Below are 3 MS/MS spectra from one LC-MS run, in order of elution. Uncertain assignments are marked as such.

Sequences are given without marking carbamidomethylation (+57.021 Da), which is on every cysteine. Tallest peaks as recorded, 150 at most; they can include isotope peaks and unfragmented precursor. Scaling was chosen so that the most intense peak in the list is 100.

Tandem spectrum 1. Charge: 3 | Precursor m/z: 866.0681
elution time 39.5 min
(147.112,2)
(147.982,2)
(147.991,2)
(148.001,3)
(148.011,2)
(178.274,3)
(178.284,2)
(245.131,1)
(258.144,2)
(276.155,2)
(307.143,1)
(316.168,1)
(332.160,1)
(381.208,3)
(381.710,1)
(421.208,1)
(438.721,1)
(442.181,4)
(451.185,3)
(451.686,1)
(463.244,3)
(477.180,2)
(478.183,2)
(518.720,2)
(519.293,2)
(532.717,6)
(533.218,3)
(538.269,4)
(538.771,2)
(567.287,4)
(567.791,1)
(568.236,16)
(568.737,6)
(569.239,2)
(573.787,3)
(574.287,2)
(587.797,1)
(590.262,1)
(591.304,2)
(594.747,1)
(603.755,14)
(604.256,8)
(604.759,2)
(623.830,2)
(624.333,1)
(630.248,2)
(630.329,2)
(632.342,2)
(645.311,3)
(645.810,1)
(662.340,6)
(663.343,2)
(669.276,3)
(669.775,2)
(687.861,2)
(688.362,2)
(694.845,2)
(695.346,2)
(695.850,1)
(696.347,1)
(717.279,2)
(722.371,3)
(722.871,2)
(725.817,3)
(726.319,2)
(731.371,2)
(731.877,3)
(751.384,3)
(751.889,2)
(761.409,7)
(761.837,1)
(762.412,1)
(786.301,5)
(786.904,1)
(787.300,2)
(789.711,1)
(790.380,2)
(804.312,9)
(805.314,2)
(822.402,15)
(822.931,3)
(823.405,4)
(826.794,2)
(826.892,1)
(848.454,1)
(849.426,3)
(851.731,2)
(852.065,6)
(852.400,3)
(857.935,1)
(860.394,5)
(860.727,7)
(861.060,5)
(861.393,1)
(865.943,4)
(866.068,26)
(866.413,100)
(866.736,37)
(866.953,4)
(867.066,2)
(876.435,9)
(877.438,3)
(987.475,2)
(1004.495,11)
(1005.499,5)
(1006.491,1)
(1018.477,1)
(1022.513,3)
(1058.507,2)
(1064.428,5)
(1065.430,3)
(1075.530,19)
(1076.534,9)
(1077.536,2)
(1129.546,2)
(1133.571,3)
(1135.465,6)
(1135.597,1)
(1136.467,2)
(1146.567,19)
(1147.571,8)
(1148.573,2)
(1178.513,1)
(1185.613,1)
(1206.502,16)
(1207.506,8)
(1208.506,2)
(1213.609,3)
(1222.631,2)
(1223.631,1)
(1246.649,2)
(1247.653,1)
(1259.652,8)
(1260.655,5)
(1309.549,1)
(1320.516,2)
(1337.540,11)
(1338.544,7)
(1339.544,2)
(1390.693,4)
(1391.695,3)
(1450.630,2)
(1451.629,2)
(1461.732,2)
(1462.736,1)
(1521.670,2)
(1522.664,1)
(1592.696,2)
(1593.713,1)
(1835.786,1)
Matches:
1. (carb)-ADRDESSPYAAMLAAQDVAQRCK (30%)
Measured neutral mass: 2595.182 Da
Peak assignments: y1 (147.112); internal ML (245.131); y2 (307.143); internal AML (316.168); internal PYA (332.160); y6^2 (381.208); y6^2 iso1 (381.710); y7^2 (438.721); b8-18^2 (442.181); b8^2 (451.185); b8^2 iso1 (451.686); y3 (463.244); b9^2 (532.717); b9^2 iso1 (533.218); y9^2 (538.269); y9^2 iso1 (538.771); b10^2 (568.236); b10^2 iso1 (568.737); b10^2 iso2 (569.239); y10^2 (573.787); y10^2 iso1 (574.287); y4 (591.304); b11-18^2 (594.747); b11^2 (603.755); b11^2 iso1 (604.256); b11^2 iso2 (604.759); b5 (630.248); y11^2 (630.329); y5-17 (645.311); y5 (662.340); y5 iso1 (663.343); b12^2 (669.276); b12^2 iso1 (669.775); b6 (717.279); b13^2 (725.817); b13^2 iso1 (726.319); y13^2 (731.371); y13^2 iso1 (731.877); y6 (761.409); y6 iso1 (762.412); b7-18 (786.301); b7-18 iso1 (787.300); y21^3 (789.711); b7 (804.312); b7 iso1 (805.314); parent-17^3 (860.394); parent-17^3 iso1 (860.727); parent-17^3 iso2 (861.060); parent-17^3 iso3 (861.393); parent^3 (866.068); y7 (876.435); y7 iso1 (877.438); y8-17 (987.475); y8 (1004.495); y8 iso1 (1005.499); y9-17 (1058.507); b9 (1064.428); b9 iso1 (1065.430); y9 (1075.530); y9 iso1 (1076.534); y9 iso2 (1077.536); y10-17 (1129.546); b10 (1135.465); b10 iso1 (1136.467); y10 (1146.567); y10 iso1 (1147.571); y10 iso2 (1148.573); a11 (1178.513); b11 (1206.502); b11 iso1 (1207.506); b11 iso2 (1208.506); y11 (1259.652); y11 iso1 (1260.655); a12 (1309.549); b12-17 (1320.516); b12 (1337.540); b12 iso1 (1338.544); b12 iso2 (1339.544); y12 (1390.693); y12 iso1 (1391.695); b13 (1450.630); b13 iso1 (1451.629); y13 (1461.732); y13 iso1 (1462.736); b14 (1521.670); b14 iso1 (1522.664); b15 (1592.696); b17 (1835.786)

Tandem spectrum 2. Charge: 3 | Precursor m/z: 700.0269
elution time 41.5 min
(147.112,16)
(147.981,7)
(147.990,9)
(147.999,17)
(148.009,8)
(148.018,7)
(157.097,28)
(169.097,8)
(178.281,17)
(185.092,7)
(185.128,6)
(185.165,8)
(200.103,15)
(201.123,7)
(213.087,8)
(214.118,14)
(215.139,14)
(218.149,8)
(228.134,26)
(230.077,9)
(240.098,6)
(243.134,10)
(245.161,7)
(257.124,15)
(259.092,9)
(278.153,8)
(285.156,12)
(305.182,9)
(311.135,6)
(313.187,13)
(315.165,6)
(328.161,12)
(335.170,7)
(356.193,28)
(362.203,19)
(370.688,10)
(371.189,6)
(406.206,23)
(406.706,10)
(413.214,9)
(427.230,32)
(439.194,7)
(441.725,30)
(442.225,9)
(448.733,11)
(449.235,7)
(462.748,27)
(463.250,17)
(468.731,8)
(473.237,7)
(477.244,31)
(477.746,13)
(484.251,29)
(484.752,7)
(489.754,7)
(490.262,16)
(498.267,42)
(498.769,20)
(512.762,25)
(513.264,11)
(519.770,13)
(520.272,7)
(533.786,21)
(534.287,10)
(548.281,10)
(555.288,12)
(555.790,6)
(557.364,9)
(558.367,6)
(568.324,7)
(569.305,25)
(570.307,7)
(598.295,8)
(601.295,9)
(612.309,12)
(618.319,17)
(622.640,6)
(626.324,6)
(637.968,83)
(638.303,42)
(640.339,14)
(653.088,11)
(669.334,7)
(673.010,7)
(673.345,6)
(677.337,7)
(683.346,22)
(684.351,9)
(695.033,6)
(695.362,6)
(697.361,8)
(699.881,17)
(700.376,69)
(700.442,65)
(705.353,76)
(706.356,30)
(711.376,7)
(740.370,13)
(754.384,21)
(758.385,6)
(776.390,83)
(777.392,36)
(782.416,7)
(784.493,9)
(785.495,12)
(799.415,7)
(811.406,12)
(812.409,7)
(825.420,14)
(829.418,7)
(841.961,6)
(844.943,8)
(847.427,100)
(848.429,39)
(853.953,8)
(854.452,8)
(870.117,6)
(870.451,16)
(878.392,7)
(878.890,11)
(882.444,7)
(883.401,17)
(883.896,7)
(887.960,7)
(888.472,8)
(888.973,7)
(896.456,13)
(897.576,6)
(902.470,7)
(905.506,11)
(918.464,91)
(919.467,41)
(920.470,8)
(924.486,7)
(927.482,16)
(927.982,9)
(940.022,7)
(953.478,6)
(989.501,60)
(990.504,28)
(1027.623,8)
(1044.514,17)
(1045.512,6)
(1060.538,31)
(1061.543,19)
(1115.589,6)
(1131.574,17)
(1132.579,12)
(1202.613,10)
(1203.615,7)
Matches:
1. (carb)-LAQQQAAAAAAAAAAASQQGSAK (85%)
Cleavages seen: 22 of 22; Species: Homo sapiens; Measured neutral mass: 2097.059 Da
Peak assignments: y1 (147.112); b1 (157.097); internal AQ (200.103); y2-17 (201.123); internal AAA (214.118); y2 (218.149); b2 (228.134); internal QQ (257.124); internal AAAA (285.156); y3 (305.182); internal AQQ (328.161); b3 (356.193); y4 (362.203); y5-17 (473.237); b4 (484.251); y5 (490.262); y6-17 (601.295); b5 (612.309); y6 (618.319); b6 (683.346); b6 iso1 (684.351); y7 (705.353); y7 iso1 (706.356); b7 (754.384); y8-18 (758.385); y8 (776.390); y8 iso1 (777.392); b8 (825.420); y9-18 (829.418); y9 (847.427); y9 iso1 (848.429); b9 (896.456); y10 (918.464); y10 iso1 (919.467); y10 iso2 (920.470); y11 (989.501); y11 iso1 (990.504); y12 (1060.538); y12 iso1 (1061.543); y13 (1131.574); y13 iso1 (1132.579); y14 (1202.613); y14 iso1 (1203.615)

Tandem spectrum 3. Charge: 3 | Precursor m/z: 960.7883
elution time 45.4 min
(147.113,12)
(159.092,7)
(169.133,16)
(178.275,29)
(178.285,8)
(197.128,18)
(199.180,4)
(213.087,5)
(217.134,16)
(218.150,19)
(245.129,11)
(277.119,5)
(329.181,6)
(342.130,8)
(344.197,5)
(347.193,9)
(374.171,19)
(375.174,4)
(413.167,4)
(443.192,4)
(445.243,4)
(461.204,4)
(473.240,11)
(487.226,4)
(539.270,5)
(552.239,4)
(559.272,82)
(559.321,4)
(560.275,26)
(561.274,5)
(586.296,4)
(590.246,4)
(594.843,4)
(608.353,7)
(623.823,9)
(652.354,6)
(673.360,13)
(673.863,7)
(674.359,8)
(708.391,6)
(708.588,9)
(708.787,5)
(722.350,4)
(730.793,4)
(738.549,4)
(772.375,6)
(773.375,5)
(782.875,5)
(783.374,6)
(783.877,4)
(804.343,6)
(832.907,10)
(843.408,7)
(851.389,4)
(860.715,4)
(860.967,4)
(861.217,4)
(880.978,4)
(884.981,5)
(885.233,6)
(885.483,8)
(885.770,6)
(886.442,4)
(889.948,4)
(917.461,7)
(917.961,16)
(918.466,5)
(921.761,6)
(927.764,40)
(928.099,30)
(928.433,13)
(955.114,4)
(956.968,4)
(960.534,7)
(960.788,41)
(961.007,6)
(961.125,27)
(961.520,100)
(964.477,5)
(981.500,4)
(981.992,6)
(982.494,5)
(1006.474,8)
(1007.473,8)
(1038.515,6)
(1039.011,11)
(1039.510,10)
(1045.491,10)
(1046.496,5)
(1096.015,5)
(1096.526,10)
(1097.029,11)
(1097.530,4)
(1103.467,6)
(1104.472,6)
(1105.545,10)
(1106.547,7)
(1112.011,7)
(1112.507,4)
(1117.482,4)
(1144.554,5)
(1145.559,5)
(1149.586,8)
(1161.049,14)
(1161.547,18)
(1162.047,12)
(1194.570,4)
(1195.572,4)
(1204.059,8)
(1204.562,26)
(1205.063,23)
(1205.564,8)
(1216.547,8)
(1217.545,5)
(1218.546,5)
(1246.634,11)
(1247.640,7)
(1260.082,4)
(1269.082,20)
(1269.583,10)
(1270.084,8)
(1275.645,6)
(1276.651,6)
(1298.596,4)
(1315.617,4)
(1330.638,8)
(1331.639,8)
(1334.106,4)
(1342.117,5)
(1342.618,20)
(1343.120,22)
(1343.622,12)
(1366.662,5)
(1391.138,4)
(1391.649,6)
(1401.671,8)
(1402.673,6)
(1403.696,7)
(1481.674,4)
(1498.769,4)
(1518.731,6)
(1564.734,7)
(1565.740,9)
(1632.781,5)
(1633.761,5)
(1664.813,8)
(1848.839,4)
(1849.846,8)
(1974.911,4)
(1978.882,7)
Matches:
1. VPFESEDNQGIVYAWVGRASDPDEAK with an M+1 precursor (98%)
Cleavages seen: 17 of 25; Measured neutral mass: 2879.343 Da (M+1 peak)
Peak assignments: y1 (147.113); imm W (159.092); a2 (169.133); b2 (197.128); y2 (218.150); y3-18 (329.181); internal PDE (342.130); b3 (344.197); y3 (347.193); internal PFE (374.171); internal PFE iso1 (375.174); internal PDEA (413.167); a4 (445.243); internal PFES (461.204); b4 (473.240); y5 (559.272); y5 iso1 (560.275); y5 iso2 (561.274); internal PFESE (590.246); y14^2 (782.875); y14^2 iso1 (783.374); y14^2 iso2 (783.877); b7 (804.343); y17^2 (917.461); y17^2 iso1 (917.961); y17^2 iso2 (918.466); y19^2 (1038.515); y19^2 iso1 (1039.011); y19^2 iso2 (1039.510); y10 (1045.491); y10 iso1 (1046.496); y20^2 (1096.015); y20^2 iso1 (1096.526); y20^2 iso2 (1097.029); y20^2 iso3 (1097.530); b10 (1103.467); b10 iso1 (1104.472); y11 (1144.554); y11 iso1 (1145.559); b21^2 (1161.049); b21^2 iso1 (1161.547); b21^2 iso2 (1162.047); y22^2 (1204.059); y22^2 iso1 (1204.562); y22^2 iso2 (1205.063); y22^2 iso3 (1205.564); b11 (1216.547); b11 iso1 (1217.545); b11 iso2 (1218.546); y23-17^2 (1260.082); b12-17 (1298.596); b12 (1315.617); y12 (1330.638); y12 iso1 (1331.639); y24^2 (1342.117); y24^2 iso1 (1342.618); y24^2 iso2 (1343.120); y24^2 iso3 (1343.622); y13 (1401.671); y13 iso1 (1402.673); y14 (1564.734); y14 iso1 (1565.740)

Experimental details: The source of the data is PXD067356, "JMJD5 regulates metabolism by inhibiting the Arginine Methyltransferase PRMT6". The study covers Homo sapiens and Mus musculus. The sample: genotype: JMJD5 wild type. The protein sample was treated with trypsin for digestion. The instrument in this experiment was Orbitrap Fusion Lumos; ions were fragmented by HCD.